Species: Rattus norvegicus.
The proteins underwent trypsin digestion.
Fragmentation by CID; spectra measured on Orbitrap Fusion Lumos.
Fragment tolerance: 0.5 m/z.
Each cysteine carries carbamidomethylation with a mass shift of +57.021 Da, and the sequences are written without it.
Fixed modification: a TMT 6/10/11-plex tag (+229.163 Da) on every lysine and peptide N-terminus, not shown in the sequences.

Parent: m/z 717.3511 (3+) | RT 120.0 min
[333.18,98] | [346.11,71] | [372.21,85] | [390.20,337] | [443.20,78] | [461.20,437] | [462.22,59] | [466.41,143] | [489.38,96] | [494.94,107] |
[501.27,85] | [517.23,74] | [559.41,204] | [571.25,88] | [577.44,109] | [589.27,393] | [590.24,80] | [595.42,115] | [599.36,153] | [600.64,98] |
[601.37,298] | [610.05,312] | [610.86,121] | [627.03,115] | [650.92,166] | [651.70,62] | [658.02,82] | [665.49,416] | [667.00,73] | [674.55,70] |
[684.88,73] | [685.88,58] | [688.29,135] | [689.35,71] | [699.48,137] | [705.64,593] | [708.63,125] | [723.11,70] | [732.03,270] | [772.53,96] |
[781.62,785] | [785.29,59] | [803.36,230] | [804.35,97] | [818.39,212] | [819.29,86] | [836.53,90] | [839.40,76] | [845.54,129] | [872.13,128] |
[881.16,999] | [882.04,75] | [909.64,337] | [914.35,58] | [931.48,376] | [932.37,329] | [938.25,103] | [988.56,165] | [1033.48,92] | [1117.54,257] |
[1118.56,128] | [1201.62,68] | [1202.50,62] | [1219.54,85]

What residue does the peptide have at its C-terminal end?
Arginine, written R.

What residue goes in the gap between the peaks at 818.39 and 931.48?
Peak-to-peak difference 113.09; matches leucine or isoleucine (L/I), residue mass 113.08.

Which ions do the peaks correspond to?
333.18 [y3] | 372.21 [y4-H2O] | 390.20 [y4] | 443.20 [y5-H2O] | 461.20 [y5] | 462.22 [y5 M+1] | 466.41 [b7 2+ or y9 2+] | 501.27 [b3] | 517.23 [y10 2+] | 559.41 [b9 2+] | 571.25 [y6-H2O] | 589.27 [y6] | 590.24 [y6 M+1] | 610.05 [b10 2+ or y12 2+] | 665.49 [b11-H2O 2+] | 667.00 [y13 2+] | 674.55 [b11 2+] | 688.29 [y7] | 689.35 [y7 M+1] | 732.03 [b12 2+] | 772.53 [b13-H2O 2+] | 781.62 [b13 2+] | 785.29 [y8-H2O] | 803.36 [y8] | 804.35 [y8 M+1] | 818.39 [b6] | 819.29 [b6 M+1] | 836.53 [b14-H2O 2+] | 845.54 [b14 2+] | 872.13 [b15-H2O 2+] | 881.16 [b15 2+] | 909.64 [b16 2+] | 931.48 [b7] | 938.25 [b17 2+] | 988.56 [b8 or b18 2+] | 1033.48 [y10] | 1117.54 [b9] | 1118.56 [b9 M+1] | 1201.62 [y12-H2O] | 1219.54 [y12]

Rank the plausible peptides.
SAIDSDIGETEDVQAGGTR, probability 0.99

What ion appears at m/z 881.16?
It is b15 2+ at m/z 881.16: the first 15 residues (SAIDSDIGETEDVQA), charge 2+.